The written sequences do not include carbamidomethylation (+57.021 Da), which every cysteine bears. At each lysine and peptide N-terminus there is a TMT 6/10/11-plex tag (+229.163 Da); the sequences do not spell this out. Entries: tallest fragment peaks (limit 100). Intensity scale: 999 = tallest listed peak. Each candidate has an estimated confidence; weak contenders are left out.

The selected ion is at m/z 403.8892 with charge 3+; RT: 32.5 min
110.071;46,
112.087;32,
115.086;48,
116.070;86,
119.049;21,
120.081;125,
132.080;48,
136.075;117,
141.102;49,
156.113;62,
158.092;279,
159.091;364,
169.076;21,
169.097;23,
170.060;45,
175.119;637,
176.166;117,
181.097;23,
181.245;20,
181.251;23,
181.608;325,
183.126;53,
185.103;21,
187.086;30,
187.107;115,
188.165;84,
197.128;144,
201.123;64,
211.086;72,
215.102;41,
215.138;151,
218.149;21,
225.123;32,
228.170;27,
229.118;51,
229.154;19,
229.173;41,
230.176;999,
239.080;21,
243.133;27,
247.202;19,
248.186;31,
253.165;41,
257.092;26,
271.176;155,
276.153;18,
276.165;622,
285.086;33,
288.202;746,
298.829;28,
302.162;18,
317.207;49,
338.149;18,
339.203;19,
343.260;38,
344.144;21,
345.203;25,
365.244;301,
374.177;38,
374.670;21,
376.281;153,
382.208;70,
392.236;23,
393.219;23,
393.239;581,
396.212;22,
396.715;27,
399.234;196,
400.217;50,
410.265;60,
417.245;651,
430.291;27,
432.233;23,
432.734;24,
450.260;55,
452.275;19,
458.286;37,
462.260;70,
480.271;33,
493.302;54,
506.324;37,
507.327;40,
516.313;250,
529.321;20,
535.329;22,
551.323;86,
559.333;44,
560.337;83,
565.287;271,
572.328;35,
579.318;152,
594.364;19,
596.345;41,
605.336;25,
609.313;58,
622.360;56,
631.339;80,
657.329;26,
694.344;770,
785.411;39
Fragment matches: {"175.12": "y1", "288.20": "y2", "417.25": "y3", "516.31": "y4", "631.34": "y5", "579.32": "b2", "694.34": "b3", "158.09": "y1-17", "271.18": "y2-17", "399.23": "y3-18", "400.22": "y3-17", "187.11": "int. DV-28", "201.12": "int. VE-28", "215.10": "int. DV", "215.14": "int. EL-28", "225.12": "int. EL-18", "229.12": "int. VE", "243.13": "int. EL", "344.14": "int. DVE", "112.09": "imm R-17", "136.08": "imm Y", "159.09": "imm W"}
Leading candidate: YWDVELR
Est. probability: 99%
Could also be: none
Monoisotopic mass: 1208.6393 Da | Share of listed intensity explained: 45% | Bonds covered: 5 of 6 | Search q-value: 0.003 | Precursor neutral mass: 1208.646 Da | Order taken from the database: Y1-W2

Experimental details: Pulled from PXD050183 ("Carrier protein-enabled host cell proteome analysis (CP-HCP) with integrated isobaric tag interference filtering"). The sample was obtained from Escherichia coli. Enzyme: trypsin. Fragmentation: HCD; instrument: Orbitrap Fusion.